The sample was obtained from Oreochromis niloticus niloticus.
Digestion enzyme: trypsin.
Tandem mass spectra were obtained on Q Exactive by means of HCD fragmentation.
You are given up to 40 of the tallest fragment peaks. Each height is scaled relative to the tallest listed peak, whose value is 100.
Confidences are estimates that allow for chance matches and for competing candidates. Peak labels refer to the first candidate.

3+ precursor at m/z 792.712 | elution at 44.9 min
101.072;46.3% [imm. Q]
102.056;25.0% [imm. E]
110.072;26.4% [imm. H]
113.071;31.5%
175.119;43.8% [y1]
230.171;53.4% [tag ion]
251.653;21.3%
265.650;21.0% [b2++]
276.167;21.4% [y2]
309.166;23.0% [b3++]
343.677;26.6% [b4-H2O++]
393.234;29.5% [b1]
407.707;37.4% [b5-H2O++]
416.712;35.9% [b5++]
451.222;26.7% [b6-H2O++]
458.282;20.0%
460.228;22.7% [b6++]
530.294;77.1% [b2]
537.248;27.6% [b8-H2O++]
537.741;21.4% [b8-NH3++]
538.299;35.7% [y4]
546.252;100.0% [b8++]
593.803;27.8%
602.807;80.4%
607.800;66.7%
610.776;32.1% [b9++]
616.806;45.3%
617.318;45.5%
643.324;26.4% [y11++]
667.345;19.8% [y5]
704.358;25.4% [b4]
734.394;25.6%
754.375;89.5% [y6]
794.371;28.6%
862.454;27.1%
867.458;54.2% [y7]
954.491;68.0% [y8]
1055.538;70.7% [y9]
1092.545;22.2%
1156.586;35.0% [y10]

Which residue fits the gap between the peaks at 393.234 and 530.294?
Between the peaks lies a gap of 137.060, matching histidine (H), for which the residue mass is 137.059.

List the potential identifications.
[+229.1629]-YHSSQSGDETTSLSEYVTR
Match confidence: very high

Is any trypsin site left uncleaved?
Zero missed sites.

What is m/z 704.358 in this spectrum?
It is b4 at m/z 704.358: the first 4 residues (YHSS), charge 1+.

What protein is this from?
Heat shock protein 90, alpha (cytosolic), class B member 1 (HSP90AB1, A0A669BBE4), residues 482 to 500.